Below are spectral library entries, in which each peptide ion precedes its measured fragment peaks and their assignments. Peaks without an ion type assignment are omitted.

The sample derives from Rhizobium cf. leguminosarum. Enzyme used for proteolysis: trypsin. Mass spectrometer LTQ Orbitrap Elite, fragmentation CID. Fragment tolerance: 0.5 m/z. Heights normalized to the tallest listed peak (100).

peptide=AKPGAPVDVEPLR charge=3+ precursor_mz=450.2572
261.37: 7.2 [b6^2] | 297.00: 10.9 [b3] | 311.16: 8.2 [b7^2] |
364.58: 16.9 [y6^2] | 368.51: 13.2 [b8^2] | 385.04: 85.0 [y3] |
386.08: 15.4 [y3+i] | 408.09: 13.9 [b5-NH3] | 418.10: 14.9 [b9^2] |
462.67: 12.8 [y8^2] | 482.73: 50.5 [b10^2] | 514.17: 42.5 [y4] |
575.27: 100.0 [y11^2] | 613.23: 13.8 [y5] | 621.20: 8.1 [b7] |
728.28: 19.1 [y6] | 736.35: 21.2 [b8]
Confidence: confident, 99%